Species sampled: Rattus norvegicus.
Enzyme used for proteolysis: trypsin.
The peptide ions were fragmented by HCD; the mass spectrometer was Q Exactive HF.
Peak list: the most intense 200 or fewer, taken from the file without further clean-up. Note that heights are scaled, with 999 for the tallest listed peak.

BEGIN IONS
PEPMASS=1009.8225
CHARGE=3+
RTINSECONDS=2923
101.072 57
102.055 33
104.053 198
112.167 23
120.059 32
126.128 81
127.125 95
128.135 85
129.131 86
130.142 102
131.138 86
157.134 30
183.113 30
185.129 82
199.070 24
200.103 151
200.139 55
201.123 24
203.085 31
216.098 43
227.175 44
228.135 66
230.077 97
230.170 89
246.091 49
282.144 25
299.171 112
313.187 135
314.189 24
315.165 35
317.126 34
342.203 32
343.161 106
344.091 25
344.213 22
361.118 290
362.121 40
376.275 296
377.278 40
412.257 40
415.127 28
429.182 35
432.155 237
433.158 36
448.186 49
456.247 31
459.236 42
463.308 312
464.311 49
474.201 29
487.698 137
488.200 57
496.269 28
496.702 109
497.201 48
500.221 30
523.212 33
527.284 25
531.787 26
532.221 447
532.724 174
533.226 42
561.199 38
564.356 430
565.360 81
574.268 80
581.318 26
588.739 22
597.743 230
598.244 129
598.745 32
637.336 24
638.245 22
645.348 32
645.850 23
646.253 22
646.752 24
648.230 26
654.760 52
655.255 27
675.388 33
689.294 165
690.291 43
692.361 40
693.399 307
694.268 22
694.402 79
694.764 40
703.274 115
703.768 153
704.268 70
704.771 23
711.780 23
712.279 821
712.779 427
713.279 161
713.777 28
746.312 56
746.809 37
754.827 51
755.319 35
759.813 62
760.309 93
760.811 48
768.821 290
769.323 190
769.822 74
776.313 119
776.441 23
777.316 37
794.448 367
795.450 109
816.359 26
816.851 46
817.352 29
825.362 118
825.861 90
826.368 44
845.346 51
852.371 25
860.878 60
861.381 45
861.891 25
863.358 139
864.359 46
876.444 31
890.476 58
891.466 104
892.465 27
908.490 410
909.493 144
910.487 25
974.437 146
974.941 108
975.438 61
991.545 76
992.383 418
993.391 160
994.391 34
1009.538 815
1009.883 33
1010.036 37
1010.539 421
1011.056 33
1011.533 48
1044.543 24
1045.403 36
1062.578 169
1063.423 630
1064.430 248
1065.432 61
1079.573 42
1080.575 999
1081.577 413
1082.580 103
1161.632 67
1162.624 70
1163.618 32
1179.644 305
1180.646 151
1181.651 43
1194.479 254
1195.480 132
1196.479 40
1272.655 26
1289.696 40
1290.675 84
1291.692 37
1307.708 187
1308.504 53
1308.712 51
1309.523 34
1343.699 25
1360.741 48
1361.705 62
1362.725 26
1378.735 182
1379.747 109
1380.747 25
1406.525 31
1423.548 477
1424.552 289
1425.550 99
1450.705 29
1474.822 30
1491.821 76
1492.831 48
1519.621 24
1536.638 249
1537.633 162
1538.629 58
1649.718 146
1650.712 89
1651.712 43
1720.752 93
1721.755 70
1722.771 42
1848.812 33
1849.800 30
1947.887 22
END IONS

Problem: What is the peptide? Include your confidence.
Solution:
- [TMT6plex]-NDDDSSEAMNDILAQVATNTETSK[TMT6plex] (confidence 0.99)

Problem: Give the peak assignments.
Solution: y1 376.275 | y2 463.308 | y3 564.356 | y4 693.399 | y5 794.448 | y6 908.490 | y8 1080.575 | y9 1179.644 | y10 1307.708 | y11 1378.735 | y12 1491.821 | b1 344.213 | b2 459.236 | b3 574.268 | b4 689.294 | b6 863.358 | b9 1194.479 | b11 1423.548 | b12 1536.638 | b13 1649.718 | b14 1720.752 | b15 1848.812 | b16 1947.887 | y4-H2O 675.388 | y5-H2O 776.441 | y6-H2O 890.476 | y6-NH3 891.466 | y7-H2O²⁺ 496.269 | y8-H2O²⁺ 531.787 | y9-H2O 1161.632 | y9-NH3 1162.624 | y9-H2O²⁺ 581.318 | y10-H2O 1289.696 | y10-NH3 1290.675 | y10-H2O²⁺ 645.348 | y11-NH3 1361.705 | b6-H2O 845.346 | b11-NH3 1406.525 | int(LA-CO) 157.134 | int(LA) 185.129 | int(AQ) 200.103 | int(QV-CO) 200.139 | int(AM) 203.085 | int(TN) 216.098 | int(IL) 227.175 | int(QV) 228.135 | int(ND) 230.077 | int(MN) 246.091 | int(AQV) 299.171 | int(LAQ) 313.187 | int(AMN) 317.126 | int(DIL) 342.203 | int(NDI) 343.161 | int(MND) 361.118 | int(LAQV) 412.257 | int(AMND) 432.155 | int(NDIL) 456.247 | int(MNDI) 474.201 | imm(Q) 101.072 | imm(E) 102.055 | imm(M) 104.053 | cleaved tag 230.170 | tag reporter 126.128 | tag reporter 127.125 | tag reporter 128.135 | tag reporter 129.131 | tag reporter 130.142 | tag reporter 131.138 | int(LAQ) M+1 314.189 | int(MND) M+1 362.121 | y1 M+1 377.278 | int(AMND) M+1 433.158 | y2 M+1 464.311 | y3 M+1 565.360 | y10-H2O²⁺ M+1 645.850 | y4 M+1 694.402 | y5 M+1 795.450 | b6 M+1 864.359 | y6-NH3 M+1 892.465 | y6 M+1 909.493 | y8 M+1 1081.577 | y8 M+2 1082.580 | y9-NH3 M+1 1163.618 | y9 M+1 1180.646 | y9 M+2 1181.651 | b9 M+1 1195.480 | b9 M+2 1196.479 | y10 M+1 1308.712 | y11 M+1 1379.747 | y11 M+2 1380.747 | b11 M+1 1424.552 | b11 M+2 1425.550 | y12 M+1 1492.831 | b12 M+1 1537.633 | b12 M+2 1538.629 | b13 M+1 1650.712 | b13 M+2 1651.712 | b14 M+1 1721.755 | b14 M+2 1722.771 | b15 M+1 1849.800

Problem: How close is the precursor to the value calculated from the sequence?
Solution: The theoretical m/z is 1009.8203, which gives an error of +2.1 ppm.

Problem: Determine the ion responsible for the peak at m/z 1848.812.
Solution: The ion at m/z 1848.812 is b15, corresponding to the first 15 residues (NDDDSSEAMNDILAQ), charge 1+.

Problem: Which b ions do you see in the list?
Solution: b1, b2, b3, b4, b6, b9, b11, b12, b13, b14, b15 and b16.